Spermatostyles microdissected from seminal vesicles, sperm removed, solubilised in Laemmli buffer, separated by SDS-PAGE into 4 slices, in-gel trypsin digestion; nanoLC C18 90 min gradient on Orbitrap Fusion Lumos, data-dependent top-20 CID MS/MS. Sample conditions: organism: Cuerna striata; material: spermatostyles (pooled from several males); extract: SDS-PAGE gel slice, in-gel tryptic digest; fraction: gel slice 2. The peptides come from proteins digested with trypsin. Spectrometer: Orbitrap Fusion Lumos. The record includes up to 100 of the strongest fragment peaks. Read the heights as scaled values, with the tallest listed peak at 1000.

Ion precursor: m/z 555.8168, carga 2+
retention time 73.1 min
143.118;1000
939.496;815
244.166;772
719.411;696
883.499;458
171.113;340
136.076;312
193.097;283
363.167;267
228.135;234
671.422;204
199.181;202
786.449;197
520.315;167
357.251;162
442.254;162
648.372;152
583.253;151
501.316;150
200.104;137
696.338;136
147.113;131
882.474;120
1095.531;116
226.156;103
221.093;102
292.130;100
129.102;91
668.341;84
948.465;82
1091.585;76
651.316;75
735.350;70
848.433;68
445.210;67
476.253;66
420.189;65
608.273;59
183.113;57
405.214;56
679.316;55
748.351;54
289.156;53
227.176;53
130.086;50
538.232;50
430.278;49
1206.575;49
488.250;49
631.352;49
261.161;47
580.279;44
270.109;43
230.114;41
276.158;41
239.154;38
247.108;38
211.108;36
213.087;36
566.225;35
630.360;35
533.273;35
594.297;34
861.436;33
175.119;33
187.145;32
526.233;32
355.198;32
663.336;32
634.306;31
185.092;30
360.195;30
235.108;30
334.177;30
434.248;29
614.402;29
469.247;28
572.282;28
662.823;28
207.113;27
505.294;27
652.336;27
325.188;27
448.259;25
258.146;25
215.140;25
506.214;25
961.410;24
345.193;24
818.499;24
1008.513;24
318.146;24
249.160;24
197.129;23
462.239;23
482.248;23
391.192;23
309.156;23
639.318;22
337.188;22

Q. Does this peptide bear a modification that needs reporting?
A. No modification to report.

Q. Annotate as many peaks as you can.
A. 175.119 -> y1; 430.278 -> y4; 501.316 -> y5; 614.402 -> y6; 671.422 -> y7; 786.449 -> y8; 883.499 -> y9; 442.254 -> y9(2+); 228.135 -> b2; 325.188 -> b3; 211.108 -> b2-NH3

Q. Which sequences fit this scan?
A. LNPDGLAALAR
Confidence: confident
Probably co-isolated: GLGYAQYLPK/2 at m/z 555.30, with 147.113 -> y1; 171.113 -> b2; 244.166 -> y2; 357.251 -> y3; 462.239 -> b5; 520.315 -> y4; 648.372 -> y5; 719.411 -> y6; 882.474 -> y7; 939.496 -> y8